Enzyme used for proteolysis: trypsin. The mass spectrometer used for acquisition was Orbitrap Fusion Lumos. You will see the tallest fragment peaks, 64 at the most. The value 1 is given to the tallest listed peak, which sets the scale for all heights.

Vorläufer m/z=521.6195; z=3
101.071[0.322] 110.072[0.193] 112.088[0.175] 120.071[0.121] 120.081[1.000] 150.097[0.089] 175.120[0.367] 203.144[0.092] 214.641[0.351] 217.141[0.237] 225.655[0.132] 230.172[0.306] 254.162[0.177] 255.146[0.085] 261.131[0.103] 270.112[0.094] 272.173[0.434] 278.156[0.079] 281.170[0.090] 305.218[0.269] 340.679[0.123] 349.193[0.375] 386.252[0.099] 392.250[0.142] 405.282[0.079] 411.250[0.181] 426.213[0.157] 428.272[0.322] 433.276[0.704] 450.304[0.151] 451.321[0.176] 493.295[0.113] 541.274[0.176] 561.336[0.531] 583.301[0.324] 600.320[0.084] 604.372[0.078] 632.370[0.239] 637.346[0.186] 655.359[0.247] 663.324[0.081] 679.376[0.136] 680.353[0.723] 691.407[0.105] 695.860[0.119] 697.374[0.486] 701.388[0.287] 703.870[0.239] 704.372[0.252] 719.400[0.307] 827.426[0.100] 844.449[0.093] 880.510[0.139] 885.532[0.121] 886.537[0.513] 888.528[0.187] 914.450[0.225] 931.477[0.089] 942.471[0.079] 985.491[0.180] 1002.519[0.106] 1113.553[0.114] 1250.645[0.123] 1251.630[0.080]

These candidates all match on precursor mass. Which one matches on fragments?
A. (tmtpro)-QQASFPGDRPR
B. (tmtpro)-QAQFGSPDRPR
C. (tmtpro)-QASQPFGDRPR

Answer: A
Matched fragment ions of the b and y series: 14 for A, 7 for B and 8 for C.

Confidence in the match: confident, 99%
Fragment ions:
imm. F: 120.081
y_6-17: 680.353
b_1: 433.276
b_2: 561.336
y_6: 697.374
y_2: 272.173
y_6^2: 349.193
y_1: 175.120
y_3^2: 214.641
y_5-17: 583.301
y_3: 428.272
imm. Q: 101.071
b_4: 719.400
b_4-18: 701.388
whole tag: 305.218
b_3: 632.370
y_8-17: 914.450
b_9-18^2: 637.346
y_3-17: 411.250
y_9-17: 985.491
y_2-18: 254.162
imm. R-17: 112.088
int(PGDR): 426.213
y_6-18: 679.376
y_6-17^2: 340.679
y_10-17: 1113.553
y_9: 1002.519
a_4: 691.407
y_7-17: 827.426
int(PGD): 270.112
y_7: 844.449
y_8: 931.477
y_2-17: 255.146
y_5: 600.320
a_1: 405.282
a_3: 604.372